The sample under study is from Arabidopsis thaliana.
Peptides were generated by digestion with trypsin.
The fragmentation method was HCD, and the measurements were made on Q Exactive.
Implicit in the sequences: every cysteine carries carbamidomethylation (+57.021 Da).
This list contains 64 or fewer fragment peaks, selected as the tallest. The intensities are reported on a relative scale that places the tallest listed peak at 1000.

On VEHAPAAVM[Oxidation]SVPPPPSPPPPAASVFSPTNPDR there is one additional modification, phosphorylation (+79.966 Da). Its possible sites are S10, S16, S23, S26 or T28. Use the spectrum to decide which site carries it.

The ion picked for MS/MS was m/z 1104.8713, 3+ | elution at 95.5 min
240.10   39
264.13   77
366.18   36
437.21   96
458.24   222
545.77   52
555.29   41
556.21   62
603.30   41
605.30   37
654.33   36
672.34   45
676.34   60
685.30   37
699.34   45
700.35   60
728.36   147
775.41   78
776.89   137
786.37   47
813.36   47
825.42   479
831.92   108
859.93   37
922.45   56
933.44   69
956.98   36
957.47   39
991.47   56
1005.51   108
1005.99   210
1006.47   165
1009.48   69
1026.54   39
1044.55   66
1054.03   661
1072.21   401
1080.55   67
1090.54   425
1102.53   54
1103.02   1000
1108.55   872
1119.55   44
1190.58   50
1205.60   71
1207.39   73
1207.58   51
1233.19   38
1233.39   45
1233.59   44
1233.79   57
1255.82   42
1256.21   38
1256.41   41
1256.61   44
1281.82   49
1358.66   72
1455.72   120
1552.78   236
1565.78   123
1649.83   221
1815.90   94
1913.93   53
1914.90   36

The modification resides on S16; written in full, VEHAPAAVM[Oxidation]SVPPPPS[Phospho]PPPPAASVFSPTNPDR. A modification at S16 accounts for y21^2 at 1103.02, b11 at 1108.55 and b12 at 1205.60, whereas one at S10 does not. Judged by y16^2 at 825.42, y15 at 1552.78 and y16 at 1649.83, the fit is to S16 and not to S23. Judged by y16^2 at 825.42, y15 at 1552.78 and y16 at 1649.83, the fit is to S16 and not to S26.

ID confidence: 0.90
Fragment ions:
366.18 b3
437.21 b4
545.77 b11-H2O^2
556.21 int PPPPS[Phospho]
603.30 b12^2
605.30 b6
676.34 b7
699.34 y6
700.35 b14^2
728.36 y14^2
775.41 b8
776.89 y15^2
786.37 y7
825.42 y16^2
831.92 b17-H3PO4^2
859.93 y17-H3PO4^2
922.45 b9
933.44 y8
956.98 y19-H3PO4^2
991.47 b10-H2O
1005.51 y20-H3PO4^2
1009.48 b10
1044.55 b11-CH4SO
1054.03 y21-H3PO4^2
1072.21 precursor-H3PO4^3
1080.55 a11
1090.54 b11-H2O
1103.02 y21^2
1108.55 b11
1119.55 y10
1190.58 y11
1205.60 b12
1358.66 y13
1455.72 y14
1552.78 y15
1565.78 b16-H3PO4
1649.83 y16
1815.90 y18-H3PO4